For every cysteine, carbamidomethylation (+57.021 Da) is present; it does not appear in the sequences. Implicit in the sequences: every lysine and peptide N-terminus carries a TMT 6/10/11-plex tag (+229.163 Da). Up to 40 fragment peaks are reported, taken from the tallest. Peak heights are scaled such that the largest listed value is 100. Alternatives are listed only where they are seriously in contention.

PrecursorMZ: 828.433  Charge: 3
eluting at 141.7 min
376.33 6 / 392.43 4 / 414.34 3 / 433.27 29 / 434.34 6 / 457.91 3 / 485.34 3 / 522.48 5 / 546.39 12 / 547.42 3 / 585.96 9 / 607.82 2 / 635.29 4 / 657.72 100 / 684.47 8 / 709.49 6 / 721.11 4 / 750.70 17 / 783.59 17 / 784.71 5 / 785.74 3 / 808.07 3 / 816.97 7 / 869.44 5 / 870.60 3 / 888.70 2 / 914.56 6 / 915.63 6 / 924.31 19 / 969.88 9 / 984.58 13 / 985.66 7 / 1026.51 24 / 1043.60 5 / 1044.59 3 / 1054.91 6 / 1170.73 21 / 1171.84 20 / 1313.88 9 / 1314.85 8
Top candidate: AIAAGAVMEGNVWDCYLGK
Probability: 99%
Formula: C105[13C]8H177N25[15N]2O31S2; Theoretical neutral mass: 2482.2754 Da; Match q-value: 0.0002; Observed mass: 2482.277 Da; Residues the ladder does not order: A1-I2, A4-A6, G10-N11
Fragment matches: 657.72 (b12 2+), 433.27 (y2), 1170.73 (y7), 750.70 (b13 2+), 783.59 (b7), 984.58 (y6), 546.39 (y3), 969.88 (b16 2+), 585.96 (y7 2+), 1313.88 (b12), 684.47 (b6), 1314.85 (b12 13C), 985.66 (y6 13C), 376.33 (y1), 709.49 (y4), 434.34 (y2 13C), 914.56 (b8), 869.44 (y5), 1043.60 (b9), 784.71 (b7 13C), 522.48 (b9 2+), 721.11 (y10 2+), 635.29 (y8 2+), 1044.59 (b9 13C), 870.60 (y5 13C), 414.34 (b2), 808.07 (b14 2+), 485.34 (b3), 547.42 (y3 13C), 607.82 (b11 2+)

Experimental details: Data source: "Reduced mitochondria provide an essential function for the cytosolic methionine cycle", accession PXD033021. The sample material stems from Paratrimastix pyriformis. Sample conditions: material: cells; tmt channels: differential centrifugation subcellular fractions (LOPIT). Proteins were subjected to digestion with trypsin. Instrument used: Orbitrap Fusion. Fragmentation used: CID. Fragments were measured at unit resolution, so match them within 0.5 m/z.